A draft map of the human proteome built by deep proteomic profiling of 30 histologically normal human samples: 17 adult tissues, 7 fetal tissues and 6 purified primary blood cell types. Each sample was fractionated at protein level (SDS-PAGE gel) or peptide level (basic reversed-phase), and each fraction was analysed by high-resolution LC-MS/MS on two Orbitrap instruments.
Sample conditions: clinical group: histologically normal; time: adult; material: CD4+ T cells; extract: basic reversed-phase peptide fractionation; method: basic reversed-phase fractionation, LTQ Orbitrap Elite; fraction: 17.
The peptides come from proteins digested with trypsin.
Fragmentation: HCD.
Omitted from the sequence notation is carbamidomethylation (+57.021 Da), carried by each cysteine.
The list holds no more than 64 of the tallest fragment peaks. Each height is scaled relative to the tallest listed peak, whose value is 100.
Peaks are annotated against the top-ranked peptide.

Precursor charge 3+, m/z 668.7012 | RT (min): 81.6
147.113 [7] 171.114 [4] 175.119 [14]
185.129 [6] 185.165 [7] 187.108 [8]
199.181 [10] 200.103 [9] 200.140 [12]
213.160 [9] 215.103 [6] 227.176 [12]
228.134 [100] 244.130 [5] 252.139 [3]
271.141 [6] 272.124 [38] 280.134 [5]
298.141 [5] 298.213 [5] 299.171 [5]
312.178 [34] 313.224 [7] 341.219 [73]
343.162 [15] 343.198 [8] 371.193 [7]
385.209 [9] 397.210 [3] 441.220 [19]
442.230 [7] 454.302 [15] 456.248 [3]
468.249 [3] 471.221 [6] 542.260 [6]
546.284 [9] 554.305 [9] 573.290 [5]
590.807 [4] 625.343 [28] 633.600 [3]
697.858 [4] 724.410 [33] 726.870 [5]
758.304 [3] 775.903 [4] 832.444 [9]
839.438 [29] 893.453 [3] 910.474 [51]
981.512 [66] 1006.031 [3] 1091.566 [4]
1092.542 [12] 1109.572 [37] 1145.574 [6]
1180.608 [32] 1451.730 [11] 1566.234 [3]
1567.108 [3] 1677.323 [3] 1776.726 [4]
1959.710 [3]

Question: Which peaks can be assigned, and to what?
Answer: [(228.134, "b2"), (341.219, "b3"), (981.512, "y9"), (910.474, "y8"), (272.124, "int VGD"), (1109.572, "y10"), (312.178, "y2"), (724.410, "y6"), (1180.608, "y11"), (839.438, "y7"), (625.343, "y5"), (441.220, "y3"), (343.162, "int GDVA"), (454.302, "b4"), (175.119, "y1"), (200.140, "a2"), (227.176, "int LL"), (1092.542, "y10-NH3"), (1451.730, "y14"), (199.181, "int LL-CO"), (200.103, "int AQ"), (546.284, "y10-H2O++"), (385.209, "int LVGD"), (554.305, "y4"), (213.160, "int LV"), (832.444, "y16++"), (187.108, "int DV-CO"), (185.165, "int LV-CO"), (371.193, "int VGDV"), (313.224, "a3"), (271.141, "int AQA"), (185.129, "int AI"), (215.103, "int DV"), (299.171, "int VAQ"), (590.807, "y11++"), (171.114, "int VA"), (1091.566, "y10-H2O"), (775.903, "y15++"), (697.858, "y13++"), (893.453, "y8-NH3")]

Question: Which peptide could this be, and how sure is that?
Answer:
#1 (carb)-ALLLVGDVAQAADVAIEHR, 99%